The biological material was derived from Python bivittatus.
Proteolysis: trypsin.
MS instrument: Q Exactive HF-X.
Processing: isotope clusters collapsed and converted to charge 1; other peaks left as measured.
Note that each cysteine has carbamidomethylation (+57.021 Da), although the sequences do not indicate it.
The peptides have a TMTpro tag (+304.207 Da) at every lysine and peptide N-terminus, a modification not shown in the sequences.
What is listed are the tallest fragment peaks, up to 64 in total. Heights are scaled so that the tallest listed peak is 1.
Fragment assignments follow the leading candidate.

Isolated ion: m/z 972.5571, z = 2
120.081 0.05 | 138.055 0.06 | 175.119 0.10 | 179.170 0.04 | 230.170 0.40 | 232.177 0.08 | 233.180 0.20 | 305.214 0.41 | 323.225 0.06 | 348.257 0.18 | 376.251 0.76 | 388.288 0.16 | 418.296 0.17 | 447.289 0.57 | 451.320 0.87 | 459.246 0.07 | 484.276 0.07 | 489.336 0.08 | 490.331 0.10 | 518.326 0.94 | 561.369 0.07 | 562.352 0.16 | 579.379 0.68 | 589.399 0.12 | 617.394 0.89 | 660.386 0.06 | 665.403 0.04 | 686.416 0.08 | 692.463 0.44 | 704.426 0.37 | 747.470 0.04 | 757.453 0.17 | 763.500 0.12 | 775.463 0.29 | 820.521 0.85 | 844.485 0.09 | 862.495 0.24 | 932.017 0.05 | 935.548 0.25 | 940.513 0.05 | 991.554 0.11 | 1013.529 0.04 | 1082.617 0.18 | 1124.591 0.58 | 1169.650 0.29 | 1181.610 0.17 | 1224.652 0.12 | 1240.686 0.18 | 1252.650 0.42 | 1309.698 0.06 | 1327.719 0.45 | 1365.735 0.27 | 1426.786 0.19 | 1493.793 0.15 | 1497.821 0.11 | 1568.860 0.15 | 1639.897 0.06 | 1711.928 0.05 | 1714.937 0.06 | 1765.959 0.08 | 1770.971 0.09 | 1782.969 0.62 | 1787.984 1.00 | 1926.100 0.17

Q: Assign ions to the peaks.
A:
* 451.320 = y1
* 579.379 = y2
* 692.463 = y3
* 763.500 = y4
* 820.521 = y5
* 935.548 = y6
* 1082.617 = y7
* 1169.650 = y8
* 1240.686 = y9
* 1327.719 = y10
* 1426.786 = y11
* 1497.821 = y12
* 1568.860 = y13
* 376.251 = b1
* 447.289 = b2
* 518.326 = b3
* 617.394 = b4
* 704.426 = b5
* 775.463 = b6
* 862.495 = b7
* 1124.591 = b9
* 1181.610 = b10
* 1252.650 = b11
* 1365.735 = b12
* 1493.793 = b13
* 561.369 = y2-H2O
* 562.352 = y2-NH3
* 1309.698 = y10-H2O
* 686.416 = b5-H2O
* 757.453 = b6-H2O
* 844.485 = b7-H2O
* 991.554 = b8-H2O
* 348.257 = a1
* 490.331 = a3
* 589.399 = a4
* 747.470 = a6
* 1224.652 = a11
* 120.081 = immonium F
* 305.214 = tag ion

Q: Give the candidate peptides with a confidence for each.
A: AAAVSASFDGAIQK
Est. probability: 99%
Alternative assignments: none found

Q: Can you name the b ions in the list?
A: b1, b2, b3, b4, b5, b6, b7, b9, b10, b11, b12 and b13.

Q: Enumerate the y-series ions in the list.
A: y1, y2, y3, y4, y5, y6, y7, y8, y9, y10, y11, y12 and y13.